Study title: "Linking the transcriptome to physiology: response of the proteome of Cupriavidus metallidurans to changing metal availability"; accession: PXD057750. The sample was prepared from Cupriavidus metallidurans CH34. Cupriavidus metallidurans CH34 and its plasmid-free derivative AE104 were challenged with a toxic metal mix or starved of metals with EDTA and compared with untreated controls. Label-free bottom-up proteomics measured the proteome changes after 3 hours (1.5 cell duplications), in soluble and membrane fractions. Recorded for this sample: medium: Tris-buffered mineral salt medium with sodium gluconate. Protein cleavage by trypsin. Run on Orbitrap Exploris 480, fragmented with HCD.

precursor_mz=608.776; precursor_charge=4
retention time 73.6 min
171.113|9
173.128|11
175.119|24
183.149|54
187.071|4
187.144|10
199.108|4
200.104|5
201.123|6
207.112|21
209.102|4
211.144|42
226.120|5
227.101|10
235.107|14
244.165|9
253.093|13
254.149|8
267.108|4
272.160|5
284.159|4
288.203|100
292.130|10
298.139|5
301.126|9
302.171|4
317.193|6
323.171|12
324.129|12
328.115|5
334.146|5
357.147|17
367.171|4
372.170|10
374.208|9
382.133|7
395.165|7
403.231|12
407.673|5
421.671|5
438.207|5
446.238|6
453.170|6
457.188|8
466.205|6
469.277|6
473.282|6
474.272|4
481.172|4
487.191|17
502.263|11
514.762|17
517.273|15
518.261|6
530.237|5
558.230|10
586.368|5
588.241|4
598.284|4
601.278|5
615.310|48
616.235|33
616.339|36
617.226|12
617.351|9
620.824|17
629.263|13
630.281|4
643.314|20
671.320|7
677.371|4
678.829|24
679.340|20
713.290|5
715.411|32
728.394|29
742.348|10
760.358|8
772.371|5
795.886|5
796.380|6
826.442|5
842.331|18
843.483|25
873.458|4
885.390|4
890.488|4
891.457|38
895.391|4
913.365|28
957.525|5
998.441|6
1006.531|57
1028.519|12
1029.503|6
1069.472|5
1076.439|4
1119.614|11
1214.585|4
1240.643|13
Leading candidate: YAHDEPEAYAAGEHYLPDDLR [secure]
Chemical formula: C108H150N28O37
Share of listed intensity explained: 59%
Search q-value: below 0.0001
Source protein: Replication-associated recombination protein A (ycaJ, Q1LQJ6)
Residues: 384-404
Taxon: Cupriavidus metallidurans
Order not fixed by the main ion series: Y1-A2, G12-E13
Fragment ions: {"y1": 175.119, "internal-LP-CO": 183.149, "internal-GE": 187.071, "internal-EP-CO": 199.108, "internal-AAG": 200.104, "a2": 207.112, "internal-AH": 209.102, "internal-LP": 211.144, "internal-EP": 227.101, "b2": 235.107, "internal-HD": 253.093, "internal-EH": 267.108, "y2": 288.203, "internal-PEA": 298.139, "internal-AHD": 324.129, "internal-PDD": 328.115, "b6^2": 357.147, "b3": 372.170, "internal-YLP": 374.208, "internal-HDE": 382.133, "internal-AGEH": 395.165, "y3": 403.231, "b7^2": 421.671, "y7^2": 446.238, "internal-AHDE": 453.170, "b8^2": 457.188, "b4": 487.191, "y8^2": 514.762, "y4": 518.261, "a5": 588.241, "y5-NH3": 598.284, "y5": 615.310, "b5": 616.235, "b12-H2O^2": 629.263, "y11^2": 643.314, "y12^2": 678.829, "b6": 713.290, "y6": 728.394, "y13^2": 760.358, "y14^2": 795.886, "b7": 842.331, "y7-H2O": 873.458, "y7": 891.457, "b8": 913.365, "y8": 1028.519, "b9": 1076.439, "y10": 1214.585}